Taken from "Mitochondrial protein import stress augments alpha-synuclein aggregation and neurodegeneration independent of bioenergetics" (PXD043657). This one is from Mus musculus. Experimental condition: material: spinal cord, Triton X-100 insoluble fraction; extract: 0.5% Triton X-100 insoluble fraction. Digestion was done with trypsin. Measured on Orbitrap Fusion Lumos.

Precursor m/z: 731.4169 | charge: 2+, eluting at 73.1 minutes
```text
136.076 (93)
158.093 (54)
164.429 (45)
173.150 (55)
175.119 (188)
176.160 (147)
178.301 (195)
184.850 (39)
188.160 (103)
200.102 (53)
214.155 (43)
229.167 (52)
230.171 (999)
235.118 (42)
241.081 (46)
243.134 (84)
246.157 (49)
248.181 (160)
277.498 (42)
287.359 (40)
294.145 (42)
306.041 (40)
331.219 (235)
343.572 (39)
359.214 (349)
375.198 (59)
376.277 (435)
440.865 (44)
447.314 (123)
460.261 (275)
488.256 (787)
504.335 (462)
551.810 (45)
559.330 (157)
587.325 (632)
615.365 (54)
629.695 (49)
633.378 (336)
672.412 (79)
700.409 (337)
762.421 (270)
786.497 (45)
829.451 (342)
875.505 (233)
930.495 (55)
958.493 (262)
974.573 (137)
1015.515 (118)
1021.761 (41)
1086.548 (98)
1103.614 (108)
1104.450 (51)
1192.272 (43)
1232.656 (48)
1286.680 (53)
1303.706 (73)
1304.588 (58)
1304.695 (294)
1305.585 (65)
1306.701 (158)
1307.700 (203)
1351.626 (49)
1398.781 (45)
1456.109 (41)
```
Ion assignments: 230.171 [cleaved tag]; 488.256 [b2]; 587.325 [b3]; 504.335 [y3]; 376.277 [y1]; 359.214 [b1]; 829.451 [b5]; 700.409 [b4]; 633.378 [y4]; 460.261 [a2]; 762.421 [y5]; 958.493 [b6]; 331.219 [a1]; 875.505 [y6]; 559.330 [a3]; 974.573 [y7]; 447.314 [y2]; 1015.515 [b7]; 1103.614 [y8]; 1086.548 [b8]; 243.134 [int LE]; 672.412 [a4]; 930.495 [a6]; 615.365 [y4-H2O]
Best candidate: (+229.16)-EEVLEEGAK(+229.16), confident
Formula: C58[13C]8H110N12[15N]2O22; Error: +4.4 ppm; Backbone bonds with an ion: 8 of 8; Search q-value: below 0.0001; Protein match: Microtubule-associated protein 1A (Map1a, Q9QYR6); Precursor neutral mass: 1460.819 Da; Order not fixed by the main ion series: none